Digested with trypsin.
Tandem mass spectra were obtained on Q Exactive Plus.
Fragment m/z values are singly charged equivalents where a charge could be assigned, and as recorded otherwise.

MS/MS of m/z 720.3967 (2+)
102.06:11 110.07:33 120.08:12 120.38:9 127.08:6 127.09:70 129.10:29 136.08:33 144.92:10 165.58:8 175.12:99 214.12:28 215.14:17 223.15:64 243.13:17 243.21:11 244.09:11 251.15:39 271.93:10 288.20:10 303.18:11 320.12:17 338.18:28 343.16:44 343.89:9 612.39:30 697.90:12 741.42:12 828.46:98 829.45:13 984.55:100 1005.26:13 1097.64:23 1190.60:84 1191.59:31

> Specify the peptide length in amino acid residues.
It contains 13 residues.

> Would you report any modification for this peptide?
No, none.

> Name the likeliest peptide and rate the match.
VNELGVSEPLVQR
Confidence: confident
Other candidates: -

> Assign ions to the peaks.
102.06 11 imm E
110.07 33 none
120.08 12 none
120.38 9 none
127.08 6 none
127.09 70 none
129.10 29 none
136.08 33 none
144.92 10 none
165.58 8 none
175.12 99 y1
214.12 28 b2
215.14 17 internal EL-28
223.15 64 none
243.13 17 internal EL
243.21 11 none
244.09 11 internal NE
251.15 39 none
271.93 10 none
288.20 10 none
303.18 11 y2
320.12 17 none
338.18 28 none
343.16 44 b3
343.89 9 none
612.39 30 y5
697.90 12 none
741.42 12 y6
828.46 98 y7
829.45 13 none
984.55 100 y9
1005.26 13 none
1097.64 23 y10
1190.60 84 none
1191.59 31 none

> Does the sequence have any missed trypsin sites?
None present.

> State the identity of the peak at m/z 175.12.
The annotation at m/z 175.12 is y1, which stands for the last residue (R), charge 1+.

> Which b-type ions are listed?
b2 and b3.

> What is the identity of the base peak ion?
m/z 984.55 is assigned as y9, that is, the last 9 residues (GVSEPLVQR), charge 1+.